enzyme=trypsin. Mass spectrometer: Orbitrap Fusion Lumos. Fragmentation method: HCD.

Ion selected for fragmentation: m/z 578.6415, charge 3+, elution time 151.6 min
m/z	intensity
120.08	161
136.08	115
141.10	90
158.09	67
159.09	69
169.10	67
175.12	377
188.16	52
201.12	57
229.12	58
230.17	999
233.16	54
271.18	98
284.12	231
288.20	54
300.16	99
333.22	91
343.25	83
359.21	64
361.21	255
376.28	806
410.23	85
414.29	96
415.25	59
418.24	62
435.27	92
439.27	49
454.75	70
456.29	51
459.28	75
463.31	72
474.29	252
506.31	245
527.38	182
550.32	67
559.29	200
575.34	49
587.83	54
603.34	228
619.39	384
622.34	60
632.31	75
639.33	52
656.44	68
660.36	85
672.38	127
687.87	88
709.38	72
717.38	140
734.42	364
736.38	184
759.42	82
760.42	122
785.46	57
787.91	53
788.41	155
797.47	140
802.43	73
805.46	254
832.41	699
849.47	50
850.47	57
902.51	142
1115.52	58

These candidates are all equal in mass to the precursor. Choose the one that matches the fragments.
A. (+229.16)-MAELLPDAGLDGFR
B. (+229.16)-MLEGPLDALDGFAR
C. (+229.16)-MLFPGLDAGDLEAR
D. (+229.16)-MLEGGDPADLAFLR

Answer: D, (+229.16)-MLEGGDPADLAFLR. Matched fragment ions of the b and y series: 2 for A, 5 for B, 3 for C and 15 for D.

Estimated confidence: 99%
Explained peaks: {"120.08": "imm(F)", "141.10": "internal PA-CO", "158.09": "y_1-NH3", "169.10": "internal PA", "175.12": "y_1", "201.12": "internal DL-CO", "229.12": "internal DL", "230.17": "tag ion", "271.18": "y_2-NH3", "284.12": "internal DPA", "288.20": "y_2", "300.16": "internal LEG", "333.22": "a_1", "361.21": "b_1", "418.24": "y_3-NH3", "435.27": "y_3", "474.29": "b_2", "506.31": "y_4", "575.34": "a_3", "603.34": "b_3", "619.39": "y_5", "660.36": "b_4", "717.38": "b_5", "734.42": "y_6", "805.46": "y_7", "832.41": "b_6", "902.51": "y_8", "1115.52": "b_9"}